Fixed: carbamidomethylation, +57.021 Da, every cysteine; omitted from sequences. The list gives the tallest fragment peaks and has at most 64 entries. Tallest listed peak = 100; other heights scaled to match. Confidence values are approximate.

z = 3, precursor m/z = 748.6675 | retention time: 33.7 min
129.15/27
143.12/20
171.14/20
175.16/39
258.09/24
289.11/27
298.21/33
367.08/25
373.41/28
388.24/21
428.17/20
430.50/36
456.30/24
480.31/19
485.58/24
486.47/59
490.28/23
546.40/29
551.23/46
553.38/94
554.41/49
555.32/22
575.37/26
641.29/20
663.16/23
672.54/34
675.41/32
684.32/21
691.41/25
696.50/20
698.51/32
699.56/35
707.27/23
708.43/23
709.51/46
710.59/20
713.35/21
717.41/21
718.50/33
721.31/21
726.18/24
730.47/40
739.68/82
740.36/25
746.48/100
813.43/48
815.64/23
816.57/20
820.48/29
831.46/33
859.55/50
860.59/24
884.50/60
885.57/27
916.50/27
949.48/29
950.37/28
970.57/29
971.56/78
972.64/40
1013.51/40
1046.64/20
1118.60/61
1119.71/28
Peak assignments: y1 +R at 175.16; y4 +QM(ox)T at 551.23; y5 +M(ox) at 698.51; y6 +D at 813.43; y7 +A at 884.50; y8 +E at 1013.51; b4 at 388.24; b7 +ESA at 675.41; b8 +A at 746.48; b9 +I at 859.55; b9²⁺ at 430.50; b10 +G at 916.50; b12 +SD at 1118.60; a1 at 129.15; b9 isotope at 860.59; y7 isotope at 885.57; b12 isotope at 1119.71
Matches:
#1 RGSSESAAIGSDLEADM(ox)QM(ox)TR: near certain, 99%
Modified residues: oxidation on M17 and oxidation on M19; Calculated monoisotopic mass: 2242.9794 Da; Error: +0.6 ppm; Intensity explained: 32%; Backbone bonds with an ion: 12 of 20; Species: Toxoplasma gondii

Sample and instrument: This sample is of Toxoplasma gondii origin. Cryo-EM structures of the Toxoplasma gondii conoid complexes were determined and conoid proteins identified. Proteomics of isolated conoid preparations (gel-separated, pooled sections) supported protein identification; a single run is deposited. Protease used: trypsin. MS instrument: Orbitrap Eclipse. The fragment scans are low resolution (about ±0.5 m/z).